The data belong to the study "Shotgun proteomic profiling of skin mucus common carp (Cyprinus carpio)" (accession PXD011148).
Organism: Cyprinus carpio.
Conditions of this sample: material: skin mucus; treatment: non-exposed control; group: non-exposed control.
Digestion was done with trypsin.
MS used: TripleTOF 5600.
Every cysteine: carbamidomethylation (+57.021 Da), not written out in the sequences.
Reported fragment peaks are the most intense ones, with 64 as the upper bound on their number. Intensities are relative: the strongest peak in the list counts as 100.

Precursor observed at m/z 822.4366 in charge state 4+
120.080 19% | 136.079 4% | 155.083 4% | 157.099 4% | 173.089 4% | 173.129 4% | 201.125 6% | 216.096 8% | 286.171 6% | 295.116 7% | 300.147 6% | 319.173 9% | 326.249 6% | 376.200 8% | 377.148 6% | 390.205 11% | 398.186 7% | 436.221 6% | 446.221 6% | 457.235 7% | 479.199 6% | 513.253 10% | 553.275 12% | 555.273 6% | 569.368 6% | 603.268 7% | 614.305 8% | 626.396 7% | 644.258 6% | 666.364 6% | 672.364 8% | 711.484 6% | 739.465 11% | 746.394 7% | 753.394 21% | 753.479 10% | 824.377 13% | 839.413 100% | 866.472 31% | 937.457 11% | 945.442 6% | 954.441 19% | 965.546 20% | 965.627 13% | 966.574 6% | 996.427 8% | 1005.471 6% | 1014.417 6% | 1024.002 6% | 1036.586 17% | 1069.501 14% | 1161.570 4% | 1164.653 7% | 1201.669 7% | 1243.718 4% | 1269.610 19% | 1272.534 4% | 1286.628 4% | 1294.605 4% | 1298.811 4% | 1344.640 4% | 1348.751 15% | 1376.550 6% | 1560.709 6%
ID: AVKDLVILLFETALLSSGFSLDDPQTHSNR
Confidence: 0.90
Chemical formula: C147H236N38O47; Precursor error: -2.2 ppm; Intensity explained: 38%; Bonds covered: 11 of 29; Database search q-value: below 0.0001
Annotated peaks: 839.413 y7, 120.080 imm. F, 954.441 y8, 824.377 y15^2, 965.627 b9, 390.205 LFE internal, 937.457 y17^2, 739.465 b7, 513.253 y4, 614.305 y5, 376.200 y3, 626.396 b6, 1560.709 y14, 1161.570 y21^2